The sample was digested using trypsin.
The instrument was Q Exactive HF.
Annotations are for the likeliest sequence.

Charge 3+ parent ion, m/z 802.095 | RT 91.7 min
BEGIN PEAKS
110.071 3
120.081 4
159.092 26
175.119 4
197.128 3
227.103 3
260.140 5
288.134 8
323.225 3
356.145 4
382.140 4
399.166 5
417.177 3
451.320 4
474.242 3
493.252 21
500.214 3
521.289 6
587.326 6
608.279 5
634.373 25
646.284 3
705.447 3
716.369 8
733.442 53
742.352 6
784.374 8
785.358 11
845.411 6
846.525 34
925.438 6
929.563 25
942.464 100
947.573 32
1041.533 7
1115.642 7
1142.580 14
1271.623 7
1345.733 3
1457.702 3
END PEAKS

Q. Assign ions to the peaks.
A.
* 175.119 = y1
* 474.242 = y4
* 587.326 = y5
* 716.369 = y6
* 845.411 = y7
* 942.464 = y8
* 1041.533 = y9
* 1142.580 = y10
* 1271.623 = y11
* 1457.702 = y12
* 521.289 = b2
* 634.373 = b3
* 733.442 = b4
* 846.525 = b5
* 947.573 = b6
* 925.438 = y8-NH3
* 929.563 = b6-H2O
* 1115.642 = b7-H2O
* 1345.733 = b9-H2O
* 705.447 = a4
* 197.128 = int. VP
* 227.103 = int. PE
* 260.140 = int. TW-CO
* 288.134 = int. TW
* 356.145 = int. PEE
* 399.166 = int. TWE-H2O
* 417.177 = int. TWE
* 159.092 = W immonium

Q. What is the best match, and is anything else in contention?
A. [TMTpro]-SELVITWETVPEELQNGR
Match confidence: 99%
Competing matches: none found

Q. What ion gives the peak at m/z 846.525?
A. m/z 846.525 is due to b5, that is, the first 5 residues (SELVI), charge 1+.

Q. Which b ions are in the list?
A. b2, b3, b4, b5 and b6.